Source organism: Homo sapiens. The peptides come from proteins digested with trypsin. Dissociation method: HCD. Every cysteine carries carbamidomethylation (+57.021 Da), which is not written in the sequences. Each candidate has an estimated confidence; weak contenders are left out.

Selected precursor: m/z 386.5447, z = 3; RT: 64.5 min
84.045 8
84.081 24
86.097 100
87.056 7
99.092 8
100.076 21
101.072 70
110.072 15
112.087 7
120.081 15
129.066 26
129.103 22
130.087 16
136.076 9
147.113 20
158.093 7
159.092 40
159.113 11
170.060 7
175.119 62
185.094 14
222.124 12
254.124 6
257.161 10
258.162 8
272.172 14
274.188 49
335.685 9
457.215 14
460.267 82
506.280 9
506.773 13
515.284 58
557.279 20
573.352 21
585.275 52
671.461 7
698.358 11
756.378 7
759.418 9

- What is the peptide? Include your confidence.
  #1 GANRGELWVR | very strong

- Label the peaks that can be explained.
  84.05 [E-H2O immonium], 86.10 [L/I immonium], 87.06 [N immonium], 101.07 [a2], 112.09 [R-NH3 immonium], 129.07 [b2], 158.09 [y1-NH3], 159.09 [W immonium], 175.12 [y1], 222.12 [y3-NH3²⁺], 257.16 [y2-NH3], 274.19 [y2], 457.22 [int. NRGE], 460.27 [y3], 506.28 [y8-H2O²⁺], 506.77 [y8-NH3²⁺], 515.28 [y8²⁺], 557.28 [a6], 573.35 [y4], 585.28 [b6], 698.36 [b7], 759.42 [y6]

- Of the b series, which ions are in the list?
  b2, b6 and b7.

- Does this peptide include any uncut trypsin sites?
  1, on the C-terminal side of R4.

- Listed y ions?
  y1, y2, y3, y4, y6 and y8.